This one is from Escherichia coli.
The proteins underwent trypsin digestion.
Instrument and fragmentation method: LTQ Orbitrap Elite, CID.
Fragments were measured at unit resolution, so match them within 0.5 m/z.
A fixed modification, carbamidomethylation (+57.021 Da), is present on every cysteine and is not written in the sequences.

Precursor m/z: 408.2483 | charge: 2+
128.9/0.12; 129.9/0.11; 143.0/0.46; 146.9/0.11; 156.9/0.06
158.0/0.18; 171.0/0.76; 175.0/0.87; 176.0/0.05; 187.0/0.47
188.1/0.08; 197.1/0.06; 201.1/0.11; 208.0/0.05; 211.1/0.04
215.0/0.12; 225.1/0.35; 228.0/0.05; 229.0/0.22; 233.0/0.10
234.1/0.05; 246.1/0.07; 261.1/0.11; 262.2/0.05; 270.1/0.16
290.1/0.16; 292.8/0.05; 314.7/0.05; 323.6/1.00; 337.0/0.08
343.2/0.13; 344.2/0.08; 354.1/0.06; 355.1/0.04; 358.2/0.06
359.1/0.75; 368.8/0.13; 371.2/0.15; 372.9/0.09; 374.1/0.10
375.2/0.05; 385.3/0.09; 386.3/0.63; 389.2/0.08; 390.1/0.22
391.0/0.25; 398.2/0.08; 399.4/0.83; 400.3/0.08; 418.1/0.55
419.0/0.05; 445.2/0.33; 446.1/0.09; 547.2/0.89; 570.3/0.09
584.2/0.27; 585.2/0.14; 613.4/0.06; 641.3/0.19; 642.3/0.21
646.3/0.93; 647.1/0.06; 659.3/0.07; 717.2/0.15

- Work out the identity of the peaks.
  m/z 175.0: y1 +R
m/z 246.1: y2 +A
m/z 374.1: y3 +Q
m/z 445.2: y4 +A
m/z 215.0: b2 +TL
m/z 371.2: b3 +R
m/z 570.3: b5 +AQ
m/z 641.3: b6 +A
m/z 158.0: y1-NH3
m/z 228.0: y2-H2O
m/z 584.2: y5-NH3
m/z 197.1: b2-H2O
m/z 354.1: b3-NH3
m/z 187.0: a2
m/z 343.2: a3
m/z 613.4: a6
m/z 399.4: p-H2O(2+)
m/z 446.1: y4 iso1

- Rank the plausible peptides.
  TLRAQAR, probability 0.98

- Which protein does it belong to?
  DNA-binding protein H-NS (hns, P0ACG0), residues 13 to 19.

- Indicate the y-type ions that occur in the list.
  y1, y2, y3 and y4.